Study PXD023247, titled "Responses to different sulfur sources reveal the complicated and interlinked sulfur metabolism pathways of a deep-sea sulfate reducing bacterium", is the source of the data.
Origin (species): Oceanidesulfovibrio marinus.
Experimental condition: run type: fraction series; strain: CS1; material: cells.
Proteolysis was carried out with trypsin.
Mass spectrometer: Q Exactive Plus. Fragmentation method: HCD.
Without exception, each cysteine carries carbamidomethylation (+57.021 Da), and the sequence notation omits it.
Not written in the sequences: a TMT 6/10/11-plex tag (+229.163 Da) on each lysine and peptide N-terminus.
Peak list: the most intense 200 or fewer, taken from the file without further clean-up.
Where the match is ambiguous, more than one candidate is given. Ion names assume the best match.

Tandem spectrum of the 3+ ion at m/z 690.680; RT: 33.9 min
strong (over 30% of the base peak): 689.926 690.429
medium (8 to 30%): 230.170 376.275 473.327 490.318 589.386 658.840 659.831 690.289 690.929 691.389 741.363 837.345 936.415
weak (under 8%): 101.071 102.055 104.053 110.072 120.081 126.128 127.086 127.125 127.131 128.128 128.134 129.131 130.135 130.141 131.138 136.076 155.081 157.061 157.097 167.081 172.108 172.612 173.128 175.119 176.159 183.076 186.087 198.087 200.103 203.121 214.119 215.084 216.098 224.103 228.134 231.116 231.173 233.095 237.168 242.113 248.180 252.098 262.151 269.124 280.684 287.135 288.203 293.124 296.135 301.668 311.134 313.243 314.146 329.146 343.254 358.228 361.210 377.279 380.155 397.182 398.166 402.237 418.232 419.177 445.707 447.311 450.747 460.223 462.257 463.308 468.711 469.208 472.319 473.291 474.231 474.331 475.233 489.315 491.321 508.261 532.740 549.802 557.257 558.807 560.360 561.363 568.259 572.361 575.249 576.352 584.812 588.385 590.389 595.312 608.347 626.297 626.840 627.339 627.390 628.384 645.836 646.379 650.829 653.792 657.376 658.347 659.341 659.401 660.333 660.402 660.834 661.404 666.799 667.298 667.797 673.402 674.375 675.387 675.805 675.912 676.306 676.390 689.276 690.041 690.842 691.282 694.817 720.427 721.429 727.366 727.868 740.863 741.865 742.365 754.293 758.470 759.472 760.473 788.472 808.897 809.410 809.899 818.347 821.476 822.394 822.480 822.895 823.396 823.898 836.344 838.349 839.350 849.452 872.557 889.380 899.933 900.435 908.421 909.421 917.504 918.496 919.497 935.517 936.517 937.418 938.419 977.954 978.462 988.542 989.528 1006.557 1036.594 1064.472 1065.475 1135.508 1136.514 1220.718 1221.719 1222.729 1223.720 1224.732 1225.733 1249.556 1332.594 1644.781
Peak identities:
490.32,y2
837.35,b5
589.39,y3
376.28,y1
936.42,b6
230.17,whole tag
126.13,tag reporter
127.13,tag reporter
120.08,F immonium
129.13,tag reporter
130.14,tag reporter
720.43,y4
131.14,tag reporter
130.14,tag reporter
128.13,tag reporter
838.35,b5 isotope
1064.47,b7
101.07,Q immonium
590.39,y3 isotope
937.42,b6 isotope
821.48,y5
491.32,y2 isotope
935.52,y6
1135.51,b8
287.14,int ANT
1006.56,y7
1065.48,b7 isotope
721.43,y4 isotope
473.29,y2-NH3
269.12,int ANT-H2O
377.28,y1 isotope
908.42,a6
918.50,y6-NH3
314.15,int QAN
989.53,y7-NH3
917.50,y6-H2O
575.25,b3
822.48,y5 isotope
104.05,M immonium
558.81,y8-H2O++
988.54,y7-H2O
1136.51,b8 isotope
936.52,y6 isotope
839.35,b5 2nd isotope
460.22,b2
128.13,tag reporter
1332.59,b10-H2O
1249.56,b9
231.17,whole tag isotope
919.50,y6-NH3 isotope
572.36,y3-NH3
909.42,a6 isotope
938.42,b6 2nd isotope
127.13,tag reporter
402.24,y5-H2O++
First choice: DDDDFVQANTMVNK, 99%
Mods: only the fixed ones
Intensity explained: 30%
Observed mass: 2069.018 Da
Order taken from the database: D1-D2, D4-F5